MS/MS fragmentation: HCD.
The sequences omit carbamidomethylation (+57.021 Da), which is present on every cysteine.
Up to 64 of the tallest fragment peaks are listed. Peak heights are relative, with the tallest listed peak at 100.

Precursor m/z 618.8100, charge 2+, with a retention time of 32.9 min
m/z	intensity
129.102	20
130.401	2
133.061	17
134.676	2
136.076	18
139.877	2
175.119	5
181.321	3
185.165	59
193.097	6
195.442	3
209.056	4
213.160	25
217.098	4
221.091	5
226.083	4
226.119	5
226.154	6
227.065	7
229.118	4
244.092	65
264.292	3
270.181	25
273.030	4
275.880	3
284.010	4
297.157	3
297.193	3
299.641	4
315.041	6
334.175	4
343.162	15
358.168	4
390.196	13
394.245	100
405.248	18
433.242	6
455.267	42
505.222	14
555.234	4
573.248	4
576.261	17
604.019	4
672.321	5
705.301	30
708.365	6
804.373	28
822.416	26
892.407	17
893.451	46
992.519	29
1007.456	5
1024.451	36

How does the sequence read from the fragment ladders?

Taking the precursor at m/z 618.8100 with its charge of 2+, we get a neutral mass of 1235.605 Da.

The y ladder begins at 19.018 (water plus a proton) and is read from the C-terminus:
y1 133.061: +114.043 = N
y3 390.196: +257.135 = a gap consistent with A + W, or E + K, or R + T
y4 505.222: +115.026 = D
y5 576.261: +71.039 = A
y6 705.301: +129.040 = E
y7 804.373: +99.072 = V
y9 1024.451: +220.078 = a gap consistent with G + Y
Taking the last y ion from MH+ leaves 212.16 = a gap consistent with L/I + V

b ladder (N-terminus first), start = proton (1.007):
b2 213.160: +212.153 = a gap consistent with L/I + V
b3 270.181: +57.021 = G
b4 433.242: +163.061 = Y

These steps get as far as (212.153 Da)GYVEAD(257.135 Da)N, leaving the gaps open.

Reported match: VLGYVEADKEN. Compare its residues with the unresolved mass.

Gap 212.153 -> VL (212.152)
Gap 257.135 -> KE (257.138)
Its calculated mass is 1235.603 Da, and the precursor gives 1235.605.

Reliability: secure
Assignments: 244.092 (y2-18), 185.165 (a2), 1024.451 (y9), 705.301 (y6), 804.373 (y7), 270.181 (b3), 213.160 (b2), 136.076 (Y immonium), 405.248 (a4), 576.261 (y5), 133.061 (y1), 505.222 (y4), 390.196 (y3), 193.097 (internal GY-28), 433.242 (b4), 221.091 (internal GY), 334.175 (internal LGY), 229.118 (internal VE)